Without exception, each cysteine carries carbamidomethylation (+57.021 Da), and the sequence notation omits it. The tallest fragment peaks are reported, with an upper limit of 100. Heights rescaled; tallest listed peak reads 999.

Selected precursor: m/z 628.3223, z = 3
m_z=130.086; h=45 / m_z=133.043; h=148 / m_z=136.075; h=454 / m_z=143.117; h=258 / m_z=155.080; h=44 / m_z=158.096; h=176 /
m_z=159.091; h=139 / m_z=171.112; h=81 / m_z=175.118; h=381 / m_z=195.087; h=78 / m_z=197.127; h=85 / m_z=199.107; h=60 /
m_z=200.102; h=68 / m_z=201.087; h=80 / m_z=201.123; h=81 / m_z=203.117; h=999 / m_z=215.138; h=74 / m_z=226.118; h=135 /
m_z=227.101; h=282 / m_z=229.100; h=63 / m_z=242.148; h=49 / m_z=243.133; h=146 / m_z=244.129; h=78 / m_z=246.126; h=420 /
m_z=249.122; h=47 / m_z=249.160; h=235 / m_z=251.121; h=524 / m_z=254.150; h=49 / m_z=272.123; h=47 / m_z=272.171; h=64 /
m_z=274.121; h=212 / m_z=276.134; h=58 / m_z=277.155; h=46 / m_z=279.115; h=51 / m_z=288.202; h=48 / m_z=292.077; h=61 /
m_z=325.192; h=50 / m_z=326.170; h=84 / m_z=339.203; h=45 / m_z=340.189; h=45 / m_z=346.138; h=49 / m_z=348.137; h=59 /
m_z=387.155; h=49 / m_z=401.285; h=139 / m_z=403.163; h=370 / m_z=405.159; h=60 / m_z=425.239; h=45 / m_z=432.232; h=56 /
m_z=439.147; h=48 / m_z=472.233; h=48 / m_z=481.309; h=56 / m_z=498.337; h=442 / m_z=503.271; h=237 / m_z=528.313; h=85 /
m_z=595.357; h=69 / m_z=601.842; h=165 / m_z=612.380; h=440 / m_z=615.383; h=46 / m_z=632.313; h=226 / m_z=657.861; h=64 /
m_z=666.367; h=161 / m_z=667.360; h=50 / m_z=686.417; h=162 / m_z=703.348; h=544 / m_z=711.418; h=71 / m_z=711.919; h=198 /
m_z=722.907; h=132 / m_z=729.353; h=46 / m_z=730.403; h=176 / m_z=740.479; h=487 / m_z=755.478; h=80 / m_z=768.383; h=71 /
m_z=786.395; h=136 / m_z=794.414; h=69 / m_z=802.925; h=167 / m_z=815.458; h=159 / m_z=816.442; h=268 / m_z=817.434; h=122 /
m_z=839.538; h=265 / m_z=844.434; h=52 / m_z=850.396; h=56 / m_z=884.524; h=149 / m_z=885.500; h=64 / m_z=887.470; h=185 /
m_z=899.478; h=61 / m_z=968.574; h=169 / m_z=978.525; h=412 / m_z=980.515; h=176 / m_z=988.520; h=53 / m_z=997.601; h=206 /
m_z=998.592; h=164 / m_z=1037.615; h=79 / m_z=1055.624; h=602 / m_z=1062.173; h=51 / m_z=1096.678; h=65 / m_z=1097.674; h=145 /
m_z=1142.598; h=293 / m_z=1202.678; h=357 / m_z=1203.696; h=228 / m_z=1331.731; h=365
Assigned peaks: 175.118 [y1+] | 288.202 [y2+] | 401.285 [y3+] | 498.337 [y4+] | 612.380 [y5+] | 740.479 [y6+] | 839.538 [y7+] | 968.574 [y8+] | 1055.624 [y9+] | 528.313 [y9++] | 1202.678 [y10+] | 601.842 [y10++] | 1331.731 [y11+] | 666.367 [y11++] | 722.907 [y12++] | 802.925 [y13++] | 279.115 [b2+] | 439.147 [b3+] | 158.096 [y1-NH3+] | 481.309 [y4-NH3+] | 595.357 [y5-NH3+] | 1037.615 [y9-H2O+] | 657.861 [y11-NH3++] | 794.414 [y13-NH3++] | 251.121 [a2+] | 403.163 [int(CLE)] | 405.159 [int(MCL)] | 133.043 [imm C(cam)]
Plausible peptides:
1. FMCLEFSEVKNPLLR | 99%
Elemental formula: C85H135N21O23S2
Matched intensity: 38%
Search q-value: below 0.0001

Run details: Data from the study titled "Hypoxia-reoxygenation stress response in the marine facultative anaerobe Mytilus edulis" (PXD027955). The origin of the sample is Mytilus edulis. Experimental condition: material: digestive gland mitochondria; extract: phosphoprotein enrichment; treatment: normoxic control. The protease used was trypsin. Acquisition instrument: Q Exactive.